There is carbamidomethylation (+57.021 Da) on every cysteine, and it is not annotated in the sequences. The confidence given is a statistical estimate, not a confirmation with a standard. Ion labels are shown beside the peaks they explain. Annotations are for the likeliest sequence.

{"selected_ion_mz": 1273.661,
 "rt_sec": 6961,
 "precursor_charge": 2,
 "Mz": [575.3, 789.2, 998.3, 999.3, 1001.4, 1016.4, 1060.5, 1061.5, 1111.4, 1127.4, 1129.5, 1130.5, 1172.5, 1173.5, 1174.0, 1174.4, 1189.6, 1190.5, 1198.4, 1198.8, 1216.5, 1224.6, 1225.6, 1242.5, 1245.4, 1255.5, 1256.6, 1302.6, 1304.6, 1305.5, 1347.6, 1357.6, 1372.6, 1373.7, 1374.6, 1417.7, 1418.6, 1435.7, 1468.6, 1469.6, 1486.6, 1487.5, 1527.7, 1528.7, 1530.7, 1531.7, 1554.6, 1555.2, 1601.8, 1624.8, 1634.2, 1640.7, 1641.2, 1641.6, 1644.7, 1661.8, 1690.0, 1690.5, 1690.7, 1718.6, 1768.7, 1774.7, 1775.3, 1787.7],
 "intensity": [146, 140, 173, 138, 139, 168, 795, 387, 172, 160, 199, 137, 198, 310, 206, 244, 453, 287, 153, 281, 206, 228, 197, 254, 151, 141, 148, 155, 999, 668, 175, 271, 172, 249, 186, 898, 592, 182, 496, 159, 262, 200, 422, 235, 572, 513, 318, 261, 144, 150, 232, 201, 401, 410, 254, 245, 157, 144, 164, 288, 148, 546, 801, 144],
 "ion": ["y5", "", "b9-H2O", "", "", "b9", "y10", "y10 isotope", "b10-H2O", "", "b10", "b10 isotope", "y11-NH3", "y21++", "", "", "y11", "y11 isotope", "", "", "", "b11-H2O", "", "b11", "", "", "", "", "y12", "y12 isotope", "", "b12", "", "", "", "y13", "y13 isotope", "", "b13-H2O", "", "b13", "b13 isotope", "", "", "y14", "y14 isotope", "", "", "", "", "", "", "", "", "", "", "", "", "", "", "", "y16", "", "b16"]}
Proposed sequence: TVVQTQDMLLLDEPFGALDALTR
Confidence: fairly confident
Matched intensity: 54%; Bond coverage: 9 of 22; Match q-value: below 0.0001; Measured neutral mass: 2545.307 Da; Stretches of unproven order: T1-V2, V3-D7, M8-L9, P14-G16, A17-L18, D19-R23

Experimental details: Origin (species): Rhizobium cf. leguminosarum. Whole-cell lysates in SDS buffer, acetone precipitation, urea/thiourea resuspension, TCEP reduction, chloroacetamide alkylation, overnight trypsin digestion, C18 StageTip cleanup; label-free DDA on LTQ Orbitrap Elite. Recorded for this sample: material: whole cell lysate; treatment: sulfoquinovose. The proteins had been digested by trypsin. Instrument and fragmentation method: LTQ Orbitrap Elite, CID. Fragment tolerance: 0.5 m/z.